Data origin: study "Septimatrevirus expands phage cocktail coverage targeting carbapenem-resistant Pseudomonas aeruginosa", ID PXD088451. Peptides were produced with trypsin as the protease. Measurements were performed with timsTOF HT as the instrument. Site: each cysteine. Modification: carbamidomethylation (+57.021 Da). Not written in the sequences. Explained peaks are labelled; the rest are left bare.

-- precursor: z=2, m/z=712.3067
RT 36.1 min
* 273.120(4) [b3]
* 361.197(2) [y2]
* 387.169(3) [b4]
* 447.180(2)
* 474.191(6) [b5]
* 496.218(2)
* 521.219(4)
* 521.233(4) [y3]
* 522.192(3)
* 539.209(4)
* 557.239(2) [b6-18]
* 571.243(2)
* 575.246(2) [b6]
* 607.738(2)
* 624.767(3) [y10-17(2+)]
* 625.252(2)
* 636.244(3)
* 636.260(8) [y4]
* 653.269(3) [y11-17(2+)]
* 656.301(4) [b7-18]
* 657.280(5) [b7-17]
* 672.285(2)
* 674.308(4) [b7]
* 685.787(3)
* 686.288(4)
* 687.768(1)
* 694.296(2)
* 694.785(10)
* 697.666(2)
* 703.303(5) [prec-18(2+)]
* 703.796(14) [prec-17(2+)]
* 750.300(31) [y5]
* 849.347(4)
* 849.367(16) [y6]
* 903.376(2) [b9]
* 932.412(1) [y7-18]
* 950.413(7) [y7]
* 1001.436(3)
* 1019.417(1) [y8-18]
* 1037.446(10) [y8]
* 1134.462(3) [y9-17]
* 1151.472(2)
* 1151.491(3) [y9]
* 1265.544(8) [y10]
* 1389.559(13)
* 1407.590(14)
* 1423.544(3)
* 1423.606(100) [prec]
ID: TGNNSTVNDCWR
Probability correct: 99%
Mods: only the fixed ones
Mass error: +3.0 ppm
Share of listed intensity explained: 74%
Bonds covered: 9 of 11
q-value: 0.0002